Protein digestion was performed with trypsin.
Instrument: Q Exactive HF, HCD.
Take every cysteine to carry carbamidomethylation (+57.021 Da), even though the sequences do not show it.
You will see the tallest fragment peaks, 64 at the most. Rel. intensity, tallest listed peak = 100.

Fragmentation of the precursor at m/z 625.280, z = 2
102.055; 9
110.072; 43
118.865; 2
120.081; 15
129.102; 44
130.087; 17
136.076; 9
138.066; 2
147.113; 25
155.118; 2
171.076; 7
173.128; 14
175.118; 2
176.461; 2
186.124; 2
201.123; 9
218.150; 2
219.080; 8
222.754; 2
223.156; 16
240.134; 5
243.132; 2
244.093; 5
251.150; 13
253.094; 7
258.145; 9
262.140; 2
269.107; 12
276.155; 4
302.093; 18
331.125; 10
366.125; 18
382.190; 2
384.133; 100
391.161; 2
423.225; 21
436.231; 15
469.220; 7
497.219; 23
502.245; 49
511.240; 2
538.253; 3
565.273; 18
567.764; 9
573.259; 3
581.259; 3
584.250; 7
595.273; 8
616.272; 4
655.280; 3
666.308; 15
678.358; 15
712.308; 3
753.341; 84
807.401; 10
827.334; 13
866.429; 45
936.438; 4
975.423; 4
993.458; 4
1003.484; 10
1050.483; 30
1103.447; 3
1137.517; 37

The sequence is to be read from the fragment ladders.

The precursor has m/z 625.280 and charge 2+, which gives a neutral mass of 1248.545 Da.

y series, C-terminal residue first, counted from water plus a proton (19.018):
y1 147.113: +128.095 = K
y2 276.155: +129.042 = E
y3 423.225: +147.070 = F
y4 538.253: +115.028 = D
y5 595.273: +57.020 = G
y6 666.308: +71.035 = A
y7 753.341: +87.033 = S
y8 866.429: +113.088 = L/I
y9 1003.484: +137.055 = H
What is left from the last y ion to MH+: 246.07 = maybe D + M; order not shown

b series, read from the N-terminus, starting from a proton (1.007):
b 384.133: +383.126 = a gap of unknown composition
b 497.219: +113.086 = L/I
b 584.250: +87.031 = S
b 655.280: +71.030 = A
b 712.308: +57.028 = G
b 827.334: +115.026 = D
b 1103.447: +276.113 = maybe E + F; order not shown
From the last b ion to the whole peptide (MH+, less water): 128.10 = K

So far the sequence reads [246.07 Da]HLSAGDFEK, with masses in place of the unread parts. L is written for L/I.

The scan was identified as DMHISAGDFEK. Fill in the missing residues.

246.07 Da is DM, whose residues add up to 246.067.
Peptide mass: 1248.544 Da (calculated).

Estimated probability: 99%
Fragment ions: 147.113 -> y1+, 276.155 -> y2+, 423.225 -> y3+, 538.253 -> y4+, 595.273 -> y5+, 666.308 -> y6+, 753.341 -> y7+, 866.429 -> y8+, 1003.484 -> y9+, 502.245 -> y9++, 567.764 -> y10++, 384.133 -> b3+, 497.219 -> b4+, 584.250 -> b5+, 655.280 -> b6+, 712.308 -> b7+, 827.334 -> b8+, 1103.447 -> b10+, 129.102 -> y1-H2O+, 130.087 -> y1-NH3+, 258.145 -> y2-H2O+, 366.125 -> b3-H2O+, 219.080 -> a2+, 469.220 -> a4+, 616.272 -> p-H2O++, 223.156 -> internal HI-CO, 244.093 -> internal AGD, 251.150 -> internal HI, 269.107 -> internal MH, 331.125 -> internal SAGD, 382.190 -> internal MHI, 391.161 -> internal AGDF, 102.055 -> immonium E, 110.072 -> immonium H, 120.081 -> immonium F
Another precursor seems to contribute: ISGGEELEGGFR/2 at m/z 625.80, with 175.118 -> y1+, 201.123 -> b2+, 436.231 -> y4+, 565.273 -> y5+, 678.358 -> y6+, 807.401 -> y7+, 936.438 -> y8+, 993.458 -> y9+, 1050.483 -> y10+, 1137.517 -> y11+